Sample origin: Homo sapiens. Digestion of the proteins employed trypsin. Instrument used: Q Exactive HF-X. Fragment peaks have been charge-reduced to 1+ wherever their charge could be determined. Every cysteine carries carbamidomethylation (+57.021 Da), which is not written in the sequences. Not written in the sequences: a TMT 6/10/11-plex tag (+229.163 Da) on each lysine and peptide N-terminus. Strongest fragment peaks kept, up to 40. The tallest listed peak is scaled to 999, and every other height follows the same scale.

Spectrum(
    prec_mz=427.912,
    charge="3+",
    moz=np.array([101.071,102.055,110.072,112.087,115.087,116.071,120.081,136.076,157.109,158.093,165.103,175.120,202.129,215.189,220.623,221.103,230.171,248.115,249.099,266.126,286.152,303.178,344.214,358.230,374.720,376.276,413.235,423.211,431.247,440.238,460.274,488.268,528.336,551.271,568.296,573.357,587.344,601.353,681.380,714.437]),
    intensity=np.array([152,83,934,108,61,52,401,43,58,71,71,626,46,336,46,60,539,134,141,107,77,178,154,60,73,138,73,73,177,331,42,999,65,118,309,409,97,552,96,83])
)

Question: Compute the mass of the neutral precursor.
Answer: Result 1280.714 Da; calc: (m/z − 1.00728) × 3.

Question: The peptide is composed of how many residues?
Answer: A total of 9 residues.

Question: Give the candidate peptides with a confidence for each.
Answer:
  NSGLIQHQR (0.99)

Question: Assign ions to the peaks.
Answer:
Imm-Q	101.071
Imm-H	110.072
Imm-R-NH3	112.087
y1-H2O	157.109
y1-NH3	158.093
y1	175.120
y3++	220.623
intact tag	230.171
int(QH)	266.126
y2-NH3	286.152
y2	303.178
b1	344.214
b2-H2O	413.235
y3-NH3	423.211
b2	431.247
y3	440.238
a3	460.274
b3	488.268
y4-NH3	551.271
y4	568.296
a4	573.357
b4	601.353
y5	681.380
b5	714.437

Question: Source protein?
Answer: Zinc finger protein 189 (ZNF189, O75820), residues 552 to 560.

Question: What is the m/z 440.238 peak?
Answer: m/z 440.238 represents y3, namely the last 3 residues (HQR), charge 1+.